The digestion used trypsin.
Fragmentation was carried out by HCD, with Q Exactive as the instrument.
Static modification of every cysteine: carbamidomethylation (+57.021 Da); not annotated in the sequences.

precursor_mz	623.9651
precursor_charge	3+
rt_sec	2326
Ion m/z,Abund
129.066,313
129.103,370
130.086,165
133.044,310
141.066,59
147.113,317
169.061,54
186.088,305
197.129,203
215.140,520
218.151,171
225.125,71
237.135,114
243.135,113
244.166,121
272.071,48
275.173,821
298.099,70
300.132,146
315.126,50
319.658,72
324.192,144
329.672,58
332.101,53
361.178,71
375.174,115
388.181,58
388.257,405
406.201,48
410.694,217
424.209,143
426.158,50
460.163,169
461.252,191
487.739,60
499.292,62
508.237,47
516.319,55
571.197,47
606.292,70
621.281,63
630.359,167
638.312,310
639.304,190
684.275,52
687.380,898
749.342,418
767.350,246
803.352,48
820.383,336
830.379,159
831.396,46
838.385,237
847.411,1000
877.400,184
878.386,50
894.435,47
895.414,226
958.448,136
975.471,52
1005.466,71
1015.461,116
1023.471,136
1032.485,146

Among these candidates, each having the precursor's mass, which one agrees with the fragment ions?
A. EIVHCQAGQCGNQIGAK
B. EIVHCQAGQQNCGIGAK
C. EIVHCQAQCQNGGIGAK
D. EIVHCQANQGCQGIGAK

(A)
b and y ion matches: 16 for A, 14 for B, 9 for C and 9 for D.

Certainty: 99%
Peaks accounted for: int AG (129.066), y1-H2O+ (129.103), y1-NH3+ (130.086), immonium C(cam) (133.044), y1+ (147.113), int GQ (186.088), a2+ (215.140), y2+ (218.151), b2-H2O+ (225.125), int VH (237.135), b2+ (243.135), y3+ (275.173), int HC (298.099), int GNQ (300.132), b3-H2O+ (324.192), int CGN (332.101), b6-H2O++ (375.174), y4+ (388.257), b7-H2O++ (410.694), y8++ (424.209), int HCQ (426.158), int QCGN (460.163), b4-H2O+ (461.252), y5-NH3+ (499.292), y10-NH3++ (508.237), y5+ (516.319), b5-H2O+ (621.281), y6+ (630.359), y7+ (687.380), b6-H2O+ (749.342), b6+ (767.350), b7-H2O+ (820.383), y8-NH3+ (830.379), b7+ (838.385), y8+ (847.411), b8-H2O+ (877.400), b8-NH3+ (878.386), b8+ (895.414), y9-NH3+ (958.448), y9+ (975.471), b9-H2O+ (1005.466), y10-NH3+ (1015.461), b9+ (1023.471), y10+ (1032.485)